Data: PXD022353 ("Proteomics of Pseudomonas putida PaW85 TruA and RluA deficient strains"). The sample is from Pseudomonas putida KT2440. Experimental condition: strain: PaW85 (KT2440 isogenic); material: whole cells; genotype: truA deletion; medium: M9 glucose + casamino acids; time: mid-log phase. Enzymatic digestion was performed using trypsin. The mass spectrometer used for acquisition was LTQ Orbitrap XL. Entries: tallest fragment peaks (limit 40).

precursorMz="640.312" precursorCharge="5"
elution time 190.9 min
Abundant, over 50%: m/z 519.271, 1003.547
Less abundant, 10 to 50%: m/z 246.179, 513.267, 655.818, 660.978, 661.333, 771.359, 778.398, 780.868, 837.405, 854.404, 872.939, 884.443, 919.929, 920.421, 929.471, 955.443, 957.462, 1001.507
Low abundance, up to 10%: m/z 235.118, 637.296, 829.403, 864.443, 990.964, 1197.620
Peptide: SVEERDIQLFAAMSGDHNPVHLDAEFAAK
ID confidence: high, 90%
Other possibilities: none found
Mods: none
Theoretical neutral mass: 3196.5248 Da
Intensity explained: 35%
Bonds covered: 9 of 28
Species: Pseudomonas putida
Precursor neutral mass: 3196.524 Da
Stretches of unproven order: S1-I7, L9-F10, S14-N18, P19-V20, L22-K29
Labelled peaks: 864.443 = y8; 1001.507 = y9; 1197.620 = y11; 854.404 = y16^2; 919.929 = y17^2; 955.443 = y18^2; 637.296 = y18^3; 990.964 = y19^2; 660.978 = y19^3; 829.403 = b7; 957.462 = b8; 780.868 = b14-NH3^2; 929.471 = a8